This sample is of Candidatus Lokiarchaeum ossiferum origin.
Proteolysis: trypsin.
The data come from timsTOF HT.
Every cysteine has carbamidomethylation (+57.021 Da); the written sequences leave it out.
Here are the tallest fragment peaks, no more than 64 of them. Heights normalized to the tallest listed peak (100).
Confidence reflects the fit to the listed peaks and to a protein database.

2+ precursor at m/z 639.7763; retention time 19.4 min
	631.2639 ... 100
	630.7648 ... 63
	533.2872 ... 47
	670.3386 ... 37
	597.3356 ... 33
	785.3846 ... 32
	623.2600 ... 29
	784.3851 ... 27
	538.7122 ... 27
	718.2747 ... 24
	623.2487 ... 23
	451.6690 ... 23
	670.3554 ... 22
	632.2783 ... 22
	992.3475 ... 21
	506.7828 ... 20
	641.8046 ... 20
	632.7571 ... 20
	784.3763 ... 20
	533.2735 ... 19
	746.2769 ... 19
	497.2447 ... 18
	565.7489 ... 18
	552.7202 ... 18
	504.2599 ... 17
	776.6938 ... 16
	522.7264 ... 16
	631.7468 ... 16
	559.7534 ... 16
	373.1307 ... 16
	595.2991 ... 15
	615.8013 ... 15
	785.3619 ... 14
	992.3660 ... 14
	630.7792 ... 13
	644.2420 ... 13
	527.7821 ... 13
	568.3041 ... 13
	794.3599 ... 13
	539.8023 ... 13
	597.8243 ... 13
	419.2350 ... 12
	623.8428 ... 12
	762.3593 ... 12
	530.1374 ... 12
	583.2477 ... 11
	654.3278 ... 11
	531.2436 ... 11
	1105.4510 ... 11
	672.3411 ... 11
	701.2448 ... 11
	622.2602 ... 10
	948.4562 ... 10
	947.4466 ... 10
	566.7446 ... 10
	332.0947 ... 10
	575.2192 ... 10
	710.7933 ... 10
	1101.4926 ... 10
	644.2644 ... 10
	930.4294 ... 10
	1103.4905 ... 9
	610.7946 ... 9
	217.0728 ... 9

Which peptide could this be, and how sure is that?
  CGNYNHNMIR - high, 99%

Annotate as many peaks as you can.
533.2872 is y4, 670.3386 is y5, 784.3851 is y6, 947.4466 is y7, 531.2436 is y8^2, 559.7534 is y9^2, 746.2769 is b6, 552.7202 is b9^2, 930.4294 is y7-NH3, 1101.4926 is y9-NH3, 630.7648 is parent-H2O^2, 631.2639 is parent-NH3^2, 948.4562 is y7 M+1

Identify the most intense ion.
It is parent-NH3^2 at m/z 631.2639: the whole peptide after loss of ammonia.

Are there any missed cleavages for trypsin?
The peptide contains none.

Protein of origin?
Gelsolin-like domain-containing protein (NEF87_004102, A0ABY6HY72), residues 280 to 289.

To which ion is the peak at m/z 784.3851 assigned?
That peak, m/z 784.3851, is y6: the last 6 residues (NHNMIR), charge 1+.